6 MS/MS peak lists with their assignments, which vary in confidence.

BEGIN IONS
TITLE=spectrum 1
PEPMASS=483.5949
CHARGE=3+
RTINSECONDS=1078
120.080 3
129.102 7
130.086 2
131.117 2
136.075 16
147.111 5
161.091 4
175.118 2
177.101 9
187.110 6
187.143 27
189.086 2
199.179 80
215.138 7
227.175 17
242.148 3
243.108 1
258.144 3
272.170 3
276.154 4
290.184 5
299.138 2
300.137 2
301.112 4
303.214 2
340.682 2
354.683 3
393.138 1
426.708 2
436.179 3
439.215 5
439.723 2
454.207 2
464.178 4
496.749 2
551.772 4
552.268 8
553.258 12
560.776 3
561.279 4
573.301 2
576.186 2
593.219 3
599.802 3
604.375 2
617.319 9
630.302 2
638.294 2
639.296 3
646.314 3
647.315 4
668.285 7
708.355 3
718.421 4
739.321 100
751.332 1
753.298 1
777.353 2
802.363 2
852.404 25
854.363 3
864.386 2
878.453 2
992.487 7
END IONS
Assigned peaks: 129.10 y1-H2O+; 130.09 y1-NH3+; 147.11 y1+; 187.14 a2+; 215.14 b2+; 303.21 y2+; 439.72 y8++; 496.75 y9++; 551.77 y10-H2O++; 552.27 y10-NH3++; 560.78 y10++; 561.28 y10++ M+1; 604.38 y5+; 617.32 y11++; 718.42 y7+; 878.45 y8+; 992.49 y9+
Call: TLIQNC[+57.0215]GGSTIRK as its M+1 isotope
Estimated probability: 0.99
Bond coverage: 8 of 12
Organism: Caenorhabditis elegans
Order not fixed by the main ion series: T1-L2, S9-I11

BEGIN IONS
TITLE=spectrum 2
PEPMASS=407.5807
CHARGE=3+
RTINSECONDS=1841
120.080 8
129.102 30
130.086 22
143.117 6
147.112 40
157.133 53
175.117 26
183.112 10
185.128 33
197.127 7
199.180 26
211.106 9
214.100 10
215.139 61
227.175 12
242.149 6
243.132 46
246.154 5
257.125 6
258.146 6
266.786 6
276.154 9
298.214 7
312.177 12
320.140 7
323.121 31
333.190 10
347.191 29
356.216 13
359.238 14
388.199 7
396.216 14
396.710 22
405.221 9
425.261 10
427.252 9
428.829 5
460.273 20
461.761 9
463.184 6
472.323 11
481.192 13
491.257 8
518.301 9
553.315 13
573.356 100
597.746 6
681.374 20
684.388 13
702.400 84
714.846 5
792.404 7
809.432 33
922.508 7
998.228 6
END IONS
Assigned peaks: 157.13 a2+; 175.12 y1+; 185.13 b2+; 298.21 b3+; 312.18 y2+; 396.71 y6-NH3++; 405.22 y6++; 425.26 y3+; 461.76 y7++; 518.30 y8++; 553.32 y4+; 681.37 y5+; 792.40 y6-NH3+; 809.43 y6+; 922.51 y7+
Call: LALIQQQLHR as its M+1 isotope
Estimated probability: 0.99
Bond coverage: 8 of 9
Organism: Caenorhabditis elegans
Order not fixed by the main ion series: L1-A2

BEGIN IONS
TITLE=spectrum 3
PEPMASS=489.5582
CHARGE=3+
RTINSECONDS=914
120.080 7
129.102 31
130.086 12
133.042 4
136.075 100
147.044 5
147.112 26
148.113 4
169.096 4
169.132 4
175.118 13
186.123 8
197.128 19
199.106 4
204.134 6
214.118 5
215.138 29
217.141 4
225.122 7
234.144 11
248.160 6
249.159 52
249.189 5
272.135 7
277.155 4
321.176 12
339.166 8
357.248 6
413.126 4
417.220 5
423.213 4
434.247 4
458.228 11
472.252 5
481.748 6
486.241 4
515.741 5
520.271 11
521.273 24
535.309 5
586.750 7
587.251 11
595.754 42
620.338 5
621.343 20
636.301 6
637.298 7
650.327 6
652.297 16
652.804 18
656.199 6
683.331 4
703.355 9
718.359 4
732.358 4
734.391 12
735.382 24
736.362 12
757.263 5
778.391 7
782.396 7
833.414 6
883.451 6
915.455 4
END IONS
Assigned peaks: 129.10 y1-H2O+; 130.09 y1-NH3+; 133.04 C(cam) immonium; 136.08 Y immonium; 147.11 y1+; 197.13 internal TI-H2O; 215.14 internal TI; 234.14 y2+; 249.16 a2+; 277.16 b2+; 321.18 y3+; 458.23 y8++; 515.74 y9++; 535.31 y5+; 586.75 y10-H2O++; 587.25 y10-NH3++; 595.75 y10++; 650.33 y6+; 652.30 y11++; 652.80 y11++ M+1; 778.39 y7+; 915.46 y8+
Call: YIC[+57.0215]DHQDTISSK
Estimated probability: 0.75

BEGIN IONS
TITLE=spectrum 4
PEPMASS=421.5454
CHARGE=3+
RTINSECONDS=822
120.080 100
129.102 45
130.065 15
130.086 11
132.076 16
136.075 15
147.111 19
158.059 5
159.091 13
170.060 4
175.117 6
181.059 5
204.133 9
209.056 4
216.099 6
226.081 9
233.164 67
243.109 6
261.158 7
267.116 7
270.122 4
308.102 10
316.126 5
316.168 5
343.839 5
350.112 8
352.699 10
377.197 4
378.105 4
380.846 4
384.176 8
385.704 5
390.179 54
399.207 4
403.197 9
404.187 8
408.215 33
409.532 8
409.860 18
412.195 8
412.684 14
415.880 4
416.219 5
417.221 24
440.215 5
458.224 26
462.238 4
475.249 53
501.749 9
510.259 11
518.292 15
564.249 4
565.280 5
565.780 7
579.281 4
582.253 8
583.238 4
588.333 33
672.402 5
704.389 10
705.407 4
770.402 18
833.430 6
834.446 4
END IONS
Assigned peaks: 129.10 y1-H2O+; 130.09 y1-NH3+; 147.11 y1+; 159.09 W immonium; 226.08 b2-NH3+; 243.11 b2+; 352.70 y6++; 408.22 y7-H2O++; 417.22 y7++; 501.75 y8-NH3++; 510.26 y8++; 518.29 y4+; 565.28 y9-H2O++; 565.78 y9-NH3++; 704.39 y6+; 833.43 y7+
Call: NQWESVKNEK as its M+1 isotope
Estimated probability: 0.99
Bond coverage: 5 of 9
Organism: Caenorhabditis elegans
Order not fixed by the main ion series: N1-Q2, S5-V6, K7-E9

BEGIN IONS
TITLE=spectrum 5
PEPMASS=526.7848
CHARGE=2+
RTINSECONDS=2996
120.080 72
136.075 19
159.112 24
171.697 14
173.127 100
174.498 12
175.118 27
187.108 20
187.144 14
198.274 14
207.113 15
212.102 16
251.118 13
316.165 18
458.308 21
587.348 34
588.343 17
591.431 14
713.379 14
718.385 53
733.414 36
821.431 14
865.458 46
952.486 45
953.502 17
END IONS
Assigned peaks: 120.08 F immonium; 159.11 a2+; 175.12 y1+; 187.11 b2+; 316.17 b3-H2O+; 458.31 y4+; 587.35 y5+; 718.39 y6+; 865.46 y7+; 952.49 y8+
Call: VSFMEALVR as its M+1 isotope
Estimated probability: 0.99
Bond coverage: 6 of 8
Organism: Caenorhabditis elegans
Order not fixed by the main ion series: A6-V8

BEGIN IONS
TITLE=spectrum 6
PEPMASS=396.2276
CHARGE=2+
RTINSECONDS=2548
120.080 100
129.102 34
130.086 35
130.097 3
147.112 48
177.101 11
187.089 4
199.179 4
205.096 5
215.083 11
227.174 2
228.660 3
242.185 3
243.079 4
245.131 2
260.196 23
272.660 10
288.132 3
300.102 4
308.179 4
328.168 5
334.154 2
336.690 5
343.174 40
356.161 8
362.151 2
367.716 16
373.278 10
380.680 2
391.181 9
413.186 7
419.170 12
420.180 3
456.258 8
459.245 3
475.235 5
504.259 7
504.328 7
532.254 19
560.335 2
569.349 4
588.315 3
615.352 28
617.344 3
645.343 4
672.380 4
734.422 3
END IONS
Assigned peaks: 120.08 F immonium; 129.10 y1-H2O+; 130.09 y1-NH3+; 147.11 y1+; 177.10 a2+; 187.09 b2-H2O+; 199.18 internal IL-CO; 205.10 b2+; 215.08 internal T[-18.0106]M; 227.17 internal IL; 242.19 y2-H2O+; 245.13 internal MI; 260.20 y2+; 288.13 b3+; 328.17 internal T[-18.0106]MI; 362.15 internal FT[-18.0106]M; 367.72 y6++; 373.28 y3+; 391.18 a4+; 419.17 b4+; 475.24 internal FT[-18.0106]MI; 504.26 a5+; 532.25 b5+; 569.35 y5-H2O+; 617.34 a6+; 645.34 b6+; 734.42 y6+
Call: GFT[-18.0106]MILK
Estimated probability: 0.90
Bond coverage: 6 of 6
Organism: Caenorhabditis elegans
Order not fixed by the main ion series: none

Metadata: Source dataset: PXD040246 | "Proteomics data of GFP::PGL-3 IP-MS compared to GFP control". Species: Caenorhabditis elegans. The digest was prepared with trypsin. The peptide ions were fragmented by HCD; the mass spectrometer was Orbitrap Exploris 480.